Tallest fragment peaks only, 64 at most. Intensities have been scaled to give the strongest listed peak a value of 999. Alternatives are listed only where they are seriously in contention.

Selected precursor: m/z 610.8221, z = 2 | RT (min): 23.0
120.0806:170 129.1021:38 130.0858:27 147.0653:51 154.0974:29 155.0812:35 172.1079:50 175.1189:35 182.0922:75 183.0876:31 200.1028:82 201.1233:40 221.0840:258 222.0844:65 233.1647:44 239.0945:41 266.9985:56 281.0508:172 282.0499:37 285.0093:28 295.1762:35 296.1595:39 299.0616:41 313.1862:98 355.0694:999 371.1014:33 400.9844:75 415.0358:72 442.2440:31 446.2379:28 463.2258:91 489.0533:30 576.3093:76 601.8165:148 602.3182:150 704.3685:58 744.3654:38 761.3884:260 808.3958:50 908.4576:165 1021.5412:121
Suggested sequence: QALFGQLSSNR
Probability correct: 99%
Cleavages seen: 7 of 10
Peak assignments: immonium F (120.0806) | a(2) (172.1079) | y(1) (175.1189) | b(2)-18 (182.0922) | b(2) (200.1028) | int(LS) (201.1233) | b(3)-18 (295.1762) | b(3)-17 (296.1595) | b(3) (313.1862) | b(4)-18 (442.2440) | int(LFGQ) (446.2379) | y(4) (463.2258) | y(5) (576.3093) | precursor-18^2+ (601.8165) | precursor-18^2+ isotope (602.3182) | y(6) (704.3685) | y(7)-17 (744.3654) | y(7) (761.3884) | y(8) (908.4576) | y(9) (1021.5412)

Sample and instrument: Proteolysis: trypsin. Spectra from Orbitrap Astral.